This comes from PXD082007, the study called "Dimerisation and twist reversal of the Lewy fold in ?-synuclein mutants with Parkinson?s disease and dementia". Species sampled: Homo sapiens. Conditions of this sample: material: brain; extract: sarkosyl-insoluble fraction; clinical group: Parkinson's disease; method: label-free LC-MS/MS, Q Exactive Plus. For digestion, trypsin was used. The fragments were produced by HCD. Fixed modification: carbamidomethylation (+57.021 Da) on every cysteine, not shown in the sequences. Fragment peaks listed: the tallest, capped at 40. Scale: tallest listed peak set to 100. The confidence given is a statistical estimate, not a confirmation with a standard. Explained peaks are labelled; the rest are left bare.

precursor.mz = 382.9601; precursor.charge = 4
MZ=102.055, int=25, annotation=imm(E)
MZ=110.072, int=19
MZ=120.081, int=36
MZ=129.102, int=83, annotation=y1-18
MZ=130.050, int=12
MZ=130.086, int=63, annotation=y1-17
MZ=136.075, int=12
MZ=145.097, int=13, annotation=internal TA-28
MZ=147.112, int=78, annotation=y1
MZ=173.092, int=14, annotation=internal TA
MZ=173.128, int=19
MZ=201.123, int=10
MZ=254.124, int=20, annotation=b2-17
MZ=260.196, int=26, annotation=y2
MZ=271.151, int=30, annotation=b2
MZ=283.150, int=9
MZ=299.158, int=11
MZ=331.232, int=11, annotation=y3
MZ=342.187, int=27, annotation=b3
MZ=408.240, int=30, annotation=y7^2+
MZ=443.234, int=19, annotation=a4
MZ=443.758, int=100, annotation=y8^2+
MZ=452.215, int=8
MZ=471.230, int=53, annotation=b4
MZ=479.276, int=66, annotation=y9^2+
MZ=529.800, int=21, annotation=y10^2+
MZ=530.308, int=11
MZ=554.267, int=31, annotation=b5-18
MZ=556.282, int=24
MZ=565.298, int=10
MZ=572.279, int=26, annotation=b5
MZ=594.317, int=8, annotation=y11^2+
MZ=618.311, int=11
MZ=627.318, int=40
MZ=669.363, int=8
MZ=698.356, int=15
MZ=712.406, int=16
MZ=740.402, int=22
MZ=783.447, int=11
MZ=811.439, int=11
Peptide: NRAETAAQRAEALK
Chance of being right: 0.99
Modified residues: none
Calculated mass: 1527.8118 Da
Error: -0.3 ppm
Backbone bonds with an ion: 9 of 13
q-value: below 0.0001
Taxon: Homo sapiens
Precursor neutral mass: 1527.811 Da
Order not fixed by the main ion series: N1-R2, Q8-E11